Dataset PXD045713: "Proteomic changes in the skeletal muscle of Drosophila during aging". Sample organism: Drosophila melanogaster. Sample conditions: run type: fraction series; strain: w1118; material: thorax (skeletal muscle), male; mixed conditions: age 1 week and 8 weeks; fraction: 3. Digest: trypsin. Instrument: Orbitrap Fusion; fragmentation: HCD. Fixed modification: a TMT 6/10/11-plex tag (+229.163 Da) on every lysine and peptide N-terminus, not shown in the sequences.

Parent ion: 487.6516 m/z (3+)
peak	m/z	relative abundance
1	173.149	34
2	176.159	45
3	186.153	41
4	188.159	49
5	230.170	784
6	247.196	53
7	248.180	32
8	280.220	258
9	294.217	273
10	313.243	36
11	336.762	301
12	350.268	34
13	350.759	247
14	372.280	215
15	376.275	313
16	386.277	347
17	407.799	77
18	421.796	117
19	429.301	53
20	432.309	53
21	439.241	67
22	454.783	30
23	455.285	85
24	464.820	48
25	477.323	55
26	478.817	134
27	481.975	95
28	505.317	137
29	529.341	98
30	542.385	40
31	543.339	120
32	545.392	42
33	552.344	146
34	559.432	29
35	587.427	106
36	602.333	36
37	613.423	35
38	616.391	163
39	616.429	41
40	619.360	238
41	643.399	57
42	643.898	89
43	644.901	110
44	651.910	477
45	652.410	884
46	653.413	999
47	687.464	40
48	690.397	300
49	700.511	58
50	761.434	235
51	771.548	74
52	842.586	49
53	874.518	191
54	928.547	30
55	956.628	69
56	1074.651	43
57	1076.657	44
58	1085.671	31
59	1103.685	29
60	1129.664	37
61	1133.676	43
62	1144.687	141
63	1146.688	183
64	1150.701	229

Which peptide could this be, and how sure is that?
KLAANEK
Chance of being right: 0.99

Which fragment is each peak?
376.275 [y1], 505.317 [y2], 619.360 [y3], 690.397 [y4], 761.434 [y5], 874.518 [y6], 587.427 [b1], 294.217 [b1++], 700.511 [b2], 350.759 [b2++], 771.548 [b3], 386.277 [b3++], 842.586 [b4], 421.796 [b4++], 956.628 [b5], 478.817 [b5++], 1085.671 [b6], 543.339 [b6++], 602.333 [y3-NH3], 559.432 [a1], 481.975 [p-NH3+++], 230.170 [whole tag]